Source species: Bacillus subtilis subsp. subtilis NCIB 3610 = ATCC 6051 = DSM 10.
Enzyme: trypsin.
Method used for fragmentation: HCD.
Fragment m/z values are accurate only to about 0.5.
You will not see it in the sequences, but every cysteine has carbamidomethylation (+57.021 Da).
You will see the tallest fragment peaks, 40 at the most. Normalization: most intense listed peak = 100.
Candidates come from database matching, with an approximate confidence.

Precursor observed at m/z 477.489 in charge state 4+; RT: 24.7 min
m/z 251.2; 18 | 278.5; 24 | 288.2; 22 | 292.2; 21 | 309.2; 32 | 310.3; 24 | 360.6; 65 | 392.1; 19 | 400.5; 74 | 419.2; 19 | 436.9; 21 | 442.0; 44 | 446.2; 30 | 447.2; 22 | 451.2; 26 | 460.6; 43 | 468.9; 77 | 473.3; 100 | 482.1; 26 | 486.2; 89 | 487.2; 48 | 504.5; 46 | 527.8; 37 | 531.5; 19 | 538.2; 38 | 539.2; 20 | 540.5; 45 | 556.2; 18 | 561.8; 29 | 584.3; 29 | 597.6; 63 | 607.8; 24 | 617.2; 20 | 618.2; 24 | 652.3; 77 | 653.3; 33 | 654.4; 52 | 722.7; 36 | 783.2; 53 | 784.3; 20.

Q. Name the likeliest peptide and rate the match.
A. QVVHHLADSHMNSYIR
Estimated confidence: 99%

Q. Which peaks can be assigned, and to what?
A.
ion	m/z
y2	288.2
y6^2	392.1
y3	451.2
y12^3	482.1
y8^2	504.5
y13^3	527.8
y4	538.2
y9^2	561.8
b5-NH3	584.3
y10^2	597.6
y5	652.3
y5 isotope	653.3
y12^2	722.7
y6	783.2
y6 isotope	784.3

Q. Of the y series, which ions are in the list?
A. y2, y3, y4, y5, y6, y8, y9, y10, y12 and y13.

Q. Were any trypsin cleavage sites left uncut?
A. Missed sites: 0.

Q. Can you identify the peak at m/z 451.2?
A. At m/z 451.2: y3, corresponding to the last 3 residues (YIR), charge 1+.

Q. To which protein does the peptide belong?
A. Putative metal-dependent hydrolase YfiT (yfiT, O31562), residues 63 to 78.